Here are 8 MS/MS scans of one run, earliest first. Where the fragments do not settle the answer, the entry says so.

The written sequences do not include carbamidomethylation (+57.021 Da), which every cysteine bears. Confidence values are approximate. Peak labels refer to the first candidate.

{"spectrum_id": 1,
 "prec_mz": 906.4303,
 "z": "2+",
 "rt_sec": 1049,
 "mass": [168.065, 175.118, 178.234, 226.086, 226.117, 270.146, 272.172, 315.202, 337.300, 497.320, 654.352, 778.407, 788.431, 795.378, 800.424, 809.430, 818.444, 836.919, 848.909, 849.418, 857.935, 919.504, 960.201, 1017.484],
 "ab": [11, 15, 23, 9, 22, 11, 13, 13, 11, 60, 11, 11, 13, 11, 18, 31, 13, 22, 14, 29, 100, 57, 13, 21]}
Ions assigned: {"175.118": "y1", "497.320": "y4", "1017.484": "y8", "795.378": "b10", "919.504": "y8-H3PO4", "226.086": "b3-NH3"}
ID: GNAGGGGPQVPQQS(ph)PPKR
Assignment confidence: low
Neutral mass: 1810.846 Da

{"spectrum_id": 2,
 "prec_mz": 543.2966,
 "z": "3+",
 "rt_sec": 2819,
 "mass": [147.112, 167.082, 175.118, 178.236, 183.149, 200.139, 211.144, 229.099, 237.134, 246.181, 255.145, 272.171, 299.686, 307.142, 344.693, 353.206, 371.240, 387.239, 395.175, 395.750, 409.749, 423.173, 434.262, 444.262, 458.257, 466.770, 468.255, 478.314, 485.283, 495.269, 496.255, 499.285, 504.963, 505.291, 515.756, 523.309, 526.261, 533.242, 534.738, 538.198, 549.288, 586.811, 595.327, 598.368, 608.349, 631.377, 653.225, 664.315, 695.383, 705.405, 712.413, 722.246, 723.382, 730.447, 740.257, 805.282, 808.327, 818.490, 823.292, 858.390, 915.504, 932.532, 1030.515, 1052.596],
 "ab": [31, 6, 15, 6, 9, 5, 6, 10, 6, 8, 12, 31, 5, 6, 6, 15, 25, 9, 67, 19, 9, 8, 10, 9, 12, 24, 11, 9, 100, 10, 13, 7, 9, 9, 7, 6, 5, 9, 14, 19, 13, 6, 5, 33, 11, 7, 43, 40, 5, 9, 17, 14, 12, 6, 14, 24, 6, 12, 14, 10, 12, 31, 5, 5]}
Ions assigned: {"175.118": "y1", "272.171": "y2", "371.240": "y3", "485.283": "y4", "598.368": "y5", "299.686": "y5++", "712.413": "y6", "478.314": "b4", "1030.515": "b9", "515.756": "b9++", "255.145": "y2-NH3", "468.255": "y4-NH3", "695.383": "y6-NH3", "1052.596": "y10-H3PO4", "595.327": "y11-H3PO4++", "705.405": "b7-H3PO4", "353.206": "b7-H3PO4++", "818.490": "b8-H3PO4", "409.749": "b8-H3PO4++", "932.532": "b9-H3PO4", "466.770": "b9-H3PO4++", "523.309": "b10-H3PO4++", "237.134": "int(VH)"}
ID: KLVHTGS(ph)LNINVPR
Assignment confidence: low
Competing matches: KLVHT(ph)GSLNINVPR [low]
Neutral mass: 1626.868 Da

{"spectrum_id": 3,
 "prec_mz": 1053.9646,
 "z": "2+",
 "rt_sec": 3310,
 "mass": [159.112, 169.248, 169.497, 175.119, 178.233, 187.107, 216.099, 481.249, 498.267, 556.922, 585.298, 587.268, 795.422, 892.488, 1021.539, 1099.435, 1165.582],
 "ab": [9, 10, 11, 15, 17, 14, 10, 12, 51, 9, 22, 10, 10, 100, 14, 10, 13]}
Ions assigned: {"175.119": "y1", "498.267": "y4", "585.298": "y5", "892.488": "y8", "1021.539": "y9", "1165.582": "y11", "187.107": "b2", "159.112": "a2"}
ID: SVLSGDDS(ph)TGSEPPLSPPER
Assignment confidence: very low
Competing matches: SVLS(ph)GDDSTGSEPPLSPPER [very low]; SVLSGDDST(ph)GSEPPLSPPER [very low]
Neutral mass: 2105.915 Da

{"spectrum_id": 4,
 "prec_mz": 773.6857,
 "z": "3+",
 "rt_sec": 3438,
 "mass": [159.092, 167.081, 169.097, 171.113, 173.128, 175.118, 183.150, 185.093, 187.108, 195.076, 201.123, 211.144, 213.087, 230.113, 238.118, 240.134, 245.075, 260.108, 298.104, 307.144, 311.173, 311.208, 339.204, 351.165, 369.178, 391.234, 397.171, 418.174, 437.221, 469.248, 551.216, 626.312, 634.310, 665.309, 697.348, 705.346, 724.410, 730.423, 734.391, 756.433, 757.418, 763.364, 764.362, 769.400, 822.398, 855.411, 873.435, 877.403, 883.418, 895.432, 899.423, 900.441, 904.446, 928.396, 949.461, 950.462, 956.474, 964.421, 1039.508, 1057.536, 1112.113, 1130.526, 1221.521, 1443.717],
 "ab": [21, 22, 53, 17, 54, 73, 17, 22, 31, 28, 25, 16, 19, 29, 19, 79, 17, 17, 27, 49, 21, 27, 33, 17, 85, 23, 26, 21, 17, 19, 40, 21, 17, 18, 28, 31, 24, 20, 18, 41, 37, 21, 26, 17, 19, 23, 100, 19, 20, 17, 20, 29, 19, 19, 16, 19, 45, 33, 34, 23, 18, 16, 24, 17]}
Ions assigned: {"634.310": "y6", "705.346": "y7", "873.435": "y9", "437.221": "y9++", "298.104": "b3", "397.171": "b4", "187.108": "y4-NH3++", "956.474": "y10-H3PO4", "369.178": "a4"}
ID: (pyro)-QADVPAAVTDAAATT(ph)PAAEDAATK
Assignment confidence: high
PTMs: cyclisation to pyroglutamate on the N-terminus and phosphorylation on T15 | Elemental formula: C94H152N25O41P | Calculated mass: 2318.0315 Da | Matched intensity: 21% | Bonds covered: 5 of 23 | Neutral mass: 2318.035 Da

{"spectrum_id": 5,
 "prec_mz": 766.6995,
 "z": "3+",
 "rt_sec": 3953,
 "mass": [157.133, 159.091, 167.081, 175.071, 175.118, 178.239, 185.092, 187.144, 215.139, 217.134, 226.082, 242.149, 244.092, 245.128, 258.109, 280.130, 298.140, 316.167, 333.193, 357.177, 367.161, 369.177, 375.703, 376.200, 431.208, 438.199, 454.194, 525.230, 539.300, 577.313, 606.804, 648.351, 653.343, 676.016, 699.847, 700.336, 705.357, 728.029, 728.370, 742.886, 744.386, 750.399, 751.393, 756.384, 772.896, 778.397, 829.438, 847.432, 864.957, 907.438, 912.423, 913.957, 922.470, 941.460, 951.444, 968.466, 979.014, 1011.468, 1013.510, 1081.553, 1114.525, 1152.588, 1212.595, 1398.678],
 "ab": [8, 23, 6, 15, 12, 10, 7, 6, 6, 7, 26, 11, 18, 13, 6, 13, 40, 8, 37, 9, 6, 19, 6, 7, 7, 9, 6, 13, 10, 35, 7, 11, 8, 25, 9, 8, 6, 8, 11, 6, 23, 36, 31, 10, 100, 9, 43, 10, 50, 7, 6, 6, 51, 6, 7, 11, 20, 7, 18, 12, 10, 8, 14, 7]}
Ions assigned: {"333.193": "y2", "577.313": "y4", "648.351": "y5", "744.386": "y12++", "772.896": "y13++", "829.438": "y14++", "864.957": "y15++", "922.470": "y16++", "979.014": "y17++", "175.071": "b2", "316.167": "y2-NH3", "913.957": "y16-NH3++", "244.092": "b3-H3PO4", "357.177": "b4-H3PO4", "217.134": "int(PF-CO)", "242.149": "int(ALG)", "245.128": "int(PF)", "280.130": "int(EAP-H2O)", "298.140": "int(EAP)", "431.208": "int(PFW)", "159.091": "Imm-W"}
ID: SSS(ph)LDALGPARKEEEAPFWK
Assignment confidence: high
PTMs: phosphorylation on S3 | Elemental formula: C99H153N26O35P | Calculated mass: 2297.0729 Da | Matched intensity: 54% | Bonds covered: 10 of 19 | Neutral mass: 2297.077 Da

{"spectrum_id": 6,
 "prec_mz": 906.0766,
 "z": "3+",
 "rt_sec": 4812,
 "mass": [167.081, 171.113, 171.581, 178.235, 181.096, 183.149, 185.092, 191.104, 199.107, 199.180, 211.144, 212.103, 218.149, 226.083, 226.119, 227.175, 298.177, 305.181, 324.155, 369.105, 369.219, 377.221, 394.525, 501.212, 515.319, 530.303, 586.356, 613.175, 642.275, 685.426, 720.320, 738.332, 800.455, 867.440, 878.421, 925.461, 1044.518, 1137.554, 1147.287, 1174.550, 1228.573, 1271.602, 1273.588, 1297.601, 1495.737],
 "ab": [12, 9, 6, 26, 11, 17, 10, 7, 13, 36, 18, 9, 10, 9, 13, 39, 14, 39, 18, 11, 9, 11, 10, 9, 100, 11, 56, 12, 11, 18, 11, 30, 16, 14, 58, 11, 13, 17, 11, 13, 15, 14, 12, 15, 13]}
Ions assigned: {"218.149": "y2", "305.181": "y3", "515.319": "y5", "586.356": "y6", "685.426": "y7", "800.455": "y8", "1044.518": "y10", "227.175": "b2", "1228.573": "y12-H3PO4", "199.180": "a2", "171.113": "int(VA)", "181.096": "int(PT-H2O)", "183.149": "int(PL-CO)", "199.107": "int(PT)", "211.144": "int(PL)", "298.177": "int(PLS)"}
ID: LILTDNGSAPTFCS(ph)DDEDVAPLSAK
Assignment confidence: moderate
Competing matches: LILTDNGS(ph)APTFCSDDEDVAPLSAK [very low]
Neutral mass: 2715.208 Da

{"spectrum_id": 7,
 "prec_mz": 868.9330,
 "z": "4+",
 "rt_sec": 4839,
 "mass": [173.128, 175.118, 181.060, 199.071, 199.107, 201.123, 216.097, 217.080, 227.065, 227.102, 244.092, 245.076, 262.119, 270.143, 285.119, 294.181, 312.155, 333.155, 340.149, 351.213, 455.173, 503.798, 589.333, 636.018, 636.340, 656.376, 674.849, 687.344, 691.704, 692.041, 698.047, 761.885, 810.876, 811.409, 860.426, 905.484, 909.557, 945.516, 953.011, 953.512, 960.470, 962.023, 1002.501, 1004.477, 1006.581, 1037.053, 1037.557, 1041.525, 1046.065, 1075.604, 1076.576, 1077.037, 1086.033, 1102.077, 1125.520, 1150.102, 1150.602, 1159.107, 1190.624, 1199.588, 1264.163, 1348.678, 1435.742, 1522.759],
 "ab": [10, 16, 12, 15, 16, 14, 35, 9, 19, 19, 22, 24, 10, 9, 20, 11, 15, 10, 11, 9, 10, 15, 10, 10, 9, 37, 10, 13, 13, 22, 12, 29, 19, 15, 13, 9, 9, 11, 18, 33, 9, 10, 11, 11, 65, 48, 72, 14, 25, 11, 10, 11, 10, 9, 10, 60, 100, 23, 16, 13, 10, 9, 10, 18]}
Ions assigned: {"175.118": "y1", "589.333": "y5", "1086.033": "y19++", "216.097": "b2", "953.011": "y17-H3PO4++", "1037.053": "y19-H3PO4++", "1077.037": "y19-H2O++", "1150.102": "y21-H3PO4++", "199.071": "b2-NH3", "285.119": "b3-H2O", "333.155": "int(NAF)", "351.213": "int(PPR)", "953.512": "y17-H3PO4++ isotope", "1037.557": "y19-H3PO4++ isotope", "1150.602": "y21-H3PO4++ isotope"}
ID: SQSLTNAFNLPEPAPPRPSLS(ph)QDEVKAETIR
Assignment confidence: very low
Competing matches: SQSLTNAFNLPEPAPPRPS(ph)LSQDEVKAETIR [very low]; SQS(ph)LTNAFNLPEPAPPRPSLSQDEVKAETIR [very low]
Neutral mass: 3471.703 Da

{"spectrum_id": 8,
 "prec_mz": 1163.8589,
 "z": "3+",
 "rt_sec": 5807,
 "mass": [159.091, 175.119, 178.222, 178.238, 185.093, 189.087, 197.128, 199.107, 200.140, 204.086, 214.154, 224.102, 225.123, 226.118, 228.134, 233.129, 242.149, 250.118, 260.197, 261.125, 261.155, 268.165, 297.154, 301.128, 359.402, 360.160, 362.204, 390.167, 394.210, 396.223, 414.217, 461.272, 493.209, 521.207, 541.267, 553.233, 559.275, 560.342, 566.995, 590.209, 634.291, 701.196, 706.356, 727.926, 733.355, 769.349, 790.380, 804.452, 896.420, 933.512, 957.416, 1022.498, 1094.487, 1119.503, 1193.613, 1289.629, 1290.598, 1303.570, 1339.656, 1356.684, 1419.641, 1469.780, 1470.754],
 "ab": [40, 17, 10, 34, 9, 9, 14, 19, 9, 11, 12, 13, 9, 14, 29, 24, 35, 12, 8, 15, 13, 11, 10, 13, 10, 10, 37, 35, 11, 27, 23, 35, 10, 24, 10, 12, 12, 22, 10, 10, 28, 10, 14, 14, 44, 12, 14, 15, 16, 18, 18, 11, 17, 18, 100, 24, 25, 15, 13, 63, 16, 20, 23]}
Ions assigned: {"261.155": "y2", "362.204": "y3", "461.272": "y4", "560.342": "y5", "804.452": "y7", "933.512": "y8", "1193.613": "y10", "1356.684": "y11", "1469.780": "y12", "242.149": "b2", "559.275": "b5", "1339.656": "y11-NH3", "225.123": "b2-NH3", "541.267": "b5-H2O", "1303.570": "b13-H3PO4", "214.154": "a2", "268.165": "int(PGL)", "390.167": "int(PYE)", "396.223": "int(PGLQ)", "521.207": "int(PYEM)", "553.233": "int(YPYE)", "634.291": "int(PYEML)", "733.355": "int(PYEMLV)"}
ID: LQSTEFS(ph)PSGSEAGS(ph)PGLQIYPYEMLVVTNK
Assignment confidence: low
Competing matches: LQSTEFSPS(ph)GSEAGS(ph)PGLQIYPYEMLVVTNK [very low]; LQSTEFSPSGS(ph)EAGS(ph)PGLQIYPYEMLVVTNK [very low]; LQSTEFS(ph)PS(ph)GSEAGSPGLQIYPYEMLVVTNK [very low]
Neutral mass: 3488.555 Da

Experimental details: Material from Mus musculus was analysed. Experimental condition: strain: C57; material: sensorimotor cortex homogenate; treatment: alpha-synuclein preformed fibrils; time: 3 months post-injection; extract: phosphopeptide enrichment (PolyMAC). Enzyme: trypsin. MS/MS on Orbitrap Fusion Lumos, fragmentation by HCD.